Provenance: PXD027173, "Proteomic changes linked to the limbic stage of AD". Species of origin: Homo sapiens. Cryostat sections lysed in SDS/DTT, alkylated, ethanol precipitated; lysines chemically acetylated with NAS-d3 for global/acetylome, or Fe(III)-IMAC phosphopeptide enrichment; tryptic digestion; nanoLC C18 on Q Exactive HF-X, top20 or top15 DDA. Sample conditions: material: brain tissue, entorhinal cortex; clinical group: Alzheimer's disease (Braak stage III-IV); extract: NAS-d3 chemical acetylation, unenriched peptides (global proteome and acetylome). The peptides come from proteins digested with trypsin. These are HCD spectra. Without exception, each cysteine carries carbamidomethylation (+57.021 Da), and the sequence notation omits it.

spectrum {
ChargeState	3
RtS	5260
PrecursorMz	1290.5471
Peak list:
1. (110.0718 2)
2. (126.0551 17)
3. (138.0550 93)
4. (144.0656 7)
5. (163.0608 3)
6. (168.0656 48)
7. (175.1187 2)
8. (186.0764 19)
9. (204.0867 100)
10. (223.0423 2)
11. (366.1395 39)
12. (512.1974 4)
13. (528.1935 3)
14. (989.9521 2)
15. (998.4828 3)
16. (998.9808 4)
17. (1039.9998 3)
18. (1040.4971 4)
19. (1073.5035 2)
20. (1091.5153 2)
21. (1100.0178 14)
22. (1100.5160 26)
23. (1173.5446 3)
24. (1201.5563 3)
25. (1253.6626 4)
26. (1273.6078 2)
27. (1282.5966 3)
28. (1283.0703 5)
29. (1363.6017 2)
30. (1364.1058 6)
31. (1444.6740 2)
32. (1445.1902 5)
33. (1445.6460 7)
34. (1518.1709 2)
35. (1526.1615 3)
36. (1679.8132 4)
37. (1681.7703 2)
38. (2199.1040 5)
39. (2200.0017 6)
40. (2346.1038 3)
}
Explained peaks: none made
Proposed peptides: no reliable match